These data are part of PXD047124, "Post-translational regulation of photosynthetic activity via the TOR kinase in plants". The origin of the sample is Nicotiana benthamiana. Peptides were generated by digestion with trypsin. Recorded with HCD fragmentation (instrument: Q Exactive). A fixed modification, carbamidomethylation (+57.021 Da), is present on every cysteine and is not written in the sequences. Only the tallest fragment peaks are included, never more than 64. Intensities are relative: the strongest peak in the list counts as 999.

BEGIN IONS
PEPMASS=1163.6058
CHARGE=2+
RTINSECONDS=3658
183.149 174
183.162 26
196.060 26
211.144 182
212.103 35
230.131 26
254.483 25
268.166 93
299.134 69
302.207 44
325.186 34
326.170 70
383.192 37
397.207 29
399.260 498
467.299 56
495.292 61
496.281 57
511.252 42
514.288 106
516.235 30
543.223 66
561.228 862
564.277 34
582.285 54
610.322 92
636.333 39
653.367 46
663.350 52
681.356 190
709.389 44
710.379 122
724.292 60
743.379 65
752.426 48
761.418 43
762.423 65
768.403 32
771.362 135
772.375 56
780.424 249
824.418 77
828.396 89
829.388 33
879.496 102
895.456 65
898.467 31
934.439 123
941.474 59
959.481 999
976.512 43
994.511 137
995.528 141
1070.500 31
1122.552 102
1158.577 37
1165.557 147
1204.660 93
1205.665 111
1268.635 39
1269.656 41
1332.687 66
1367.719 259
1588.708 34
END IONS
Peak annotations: 302.207 is y3 | 399.260 is y4 | 514.288 is y5 | 959.481 is y10 | 1122.552 is y11 | 1332.687 is y13 | 495.292 is b6 | 681.356 is b8 | 780.424 is b9 | 879.496 is b10 | 994.511 is b11 | 1204.660 is b13 | 1367.719 is b14 | 496.281 is y5-H2O | 941.474 is y10-H2O | 663.350 is b8-H2O | 976.512 is b11-H2O | 467.299 is a6 | 752.426 is a9 | 183.149 is internal PL-CO | 211.144 is internal PL | 212.103 is internal GGP | 268.166 is internal GPL | 299.134 is internal PGGS | 325.186 is internal GGPL | 326.170 is internal DPL | 383.192 is internal DPLG | 397.207 is internal PLGE | 561.228 is internal PGGSFD | 1205.665 is b13 13C
Suggested sequence: VAGGPLGEVVDPLYPGGSFDPLGL
Probability: 0.90
Modified residues: none; Mass error: +3.3 ppm; Matched intensity: 71%; Bond coverage: 10 of 23; Precursor neutral mass: 2325.197 Da; Cleavage: one end was not made by the enzyme; Residues whose order the peaks leave open: V1-L6, G7-E8, P12-L13, P15-F19, L22-L24